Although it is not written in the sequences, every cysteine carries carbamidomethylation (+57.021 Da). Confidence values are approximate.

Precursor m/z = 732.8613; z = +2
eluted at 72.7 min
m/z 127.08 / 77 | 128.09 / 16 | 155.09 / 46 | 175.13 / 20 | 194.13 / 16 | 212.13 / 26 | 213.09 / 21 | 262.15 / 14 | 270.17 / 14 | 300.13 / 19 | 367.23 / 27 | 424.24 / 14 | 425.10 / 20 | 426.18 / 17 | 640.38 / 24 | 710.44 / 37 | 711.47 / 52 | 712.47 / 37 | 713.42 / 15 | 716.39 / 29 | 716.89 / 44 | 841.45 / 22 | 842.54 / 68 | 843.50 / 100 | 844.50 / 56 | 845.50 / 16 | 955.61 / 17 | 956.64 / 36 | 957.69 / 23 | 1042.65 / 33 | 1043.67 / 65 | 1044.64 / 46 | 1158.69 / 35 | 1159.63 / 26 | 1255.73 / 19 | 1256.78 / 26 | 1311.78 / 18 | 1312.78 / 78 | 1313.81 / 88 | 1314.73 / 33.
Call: GPGPDSLMATLYSR
Confidence: 0.99
Chemical formula: C63H101N17O21S
Calculated mass: 1463.7079 Da
Matched intensity: 21%
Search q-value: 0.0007
Neutral mass: 1463.708 Da
Fragment annotation: 127.08 [a(2)], 155.09 [b(2)], 710.44 [y(6)], 212.13 [b(3)], 841.45 [y(7)], 175.13 [y(1)], 425.10 [y(3)], 194.13 [b(3)-H2O], 424.24 [b(5)], 262.15 [y(2)]

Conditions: Proteolytic enzyme: trypsin. The method of fragmentation was HCD. Fragment masses are of low resolution, good to about 0.5 m/z.